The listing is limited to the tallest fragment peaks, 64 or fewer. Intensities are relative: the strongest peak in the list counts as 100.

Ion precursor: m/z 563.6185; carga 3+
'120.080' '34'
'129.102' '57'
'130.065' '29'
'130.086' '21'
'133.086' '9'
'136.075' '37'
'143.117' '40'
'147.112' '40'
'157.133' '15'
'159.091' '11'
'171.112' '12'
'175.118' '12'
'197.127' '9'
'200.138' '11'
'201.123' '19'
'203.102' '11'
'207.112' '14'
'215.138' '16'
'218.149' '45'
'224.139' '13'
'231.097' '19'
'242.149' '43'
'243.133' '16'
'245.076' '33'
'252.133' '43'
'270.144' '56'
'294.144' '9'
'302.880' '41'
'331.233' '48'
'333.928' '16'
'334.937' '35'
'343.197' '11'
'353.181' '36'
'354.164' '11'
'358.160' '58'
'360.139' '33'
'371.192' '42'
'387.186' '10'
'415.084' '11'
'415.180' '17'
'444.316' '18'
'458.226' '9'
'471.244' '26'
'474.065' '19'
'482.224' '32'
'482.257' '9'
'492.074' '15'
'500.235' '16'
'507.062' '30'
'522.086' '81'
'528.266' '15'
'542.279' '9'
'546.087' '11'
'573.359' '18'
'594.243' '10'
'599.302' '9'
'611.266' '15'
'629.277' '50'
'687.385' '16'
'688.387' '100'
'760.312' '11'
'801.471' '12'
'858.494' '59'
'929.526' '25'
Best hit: [Acetyl]-NLTEEMAGLDEIIAK
ID confidence: 0.90
Elemental formula: C72H121N17O27S; Mass error: -0.1 ppm; Bond coverage: 13 of 14; From protein: Myosin-6 (Myh6, Q02566); Position in protein: 979-993; Precursor neutral mass: 1687.834 Da
Fragment matches: 147.112 y(1) | 218.149 y(2) | 331.233 y(3) | 444.316 y(4) | 573.359 y(5) | 688.387 y(6) | 801.471 y(7) | 858.494 y(8) | 929.526 y(9) | 270.144 b(2) | 371.192 b(3) | 500.235 b(4) | 629.277 b(5) | 760.312 b(6) | 129.102 y(1)-H2O | 130.086 y(1)-NH3 | 200.138 y(2)-H2O | 201.123 y(2)-NH3 | 252.133 b(2)-H2O | 353.181 b(3)-H2O | 354.164 b(3)-NH3 | 482.224 b(4)-H2O | 611.266 b(5)-H2O | 242.149 a(2) | 343.197 a(3) | 143.117 internal-GL-CO | 171.112 internal-GL | 197.127 internal-LT-H2O | 203.102 internal-TE-CO | 215.138 internal-LT | 231.097 internal-TE | 243.133 internal-EI | 245.076 internal-DE | 358.160 internal-LDE | 360.139 internal-TEE | 415.180 internal-GLDE | 471.244 internal-LDEI

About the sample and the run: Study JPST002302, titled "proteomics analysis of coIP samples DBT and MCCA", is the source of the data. Species of origin: Mus musculus. Sample conditions: treatment: anti-MCCA antibody pull-down. The proteins underwent trypsin digestion. MS/MS on Q Exactive, fragmentation by HCD.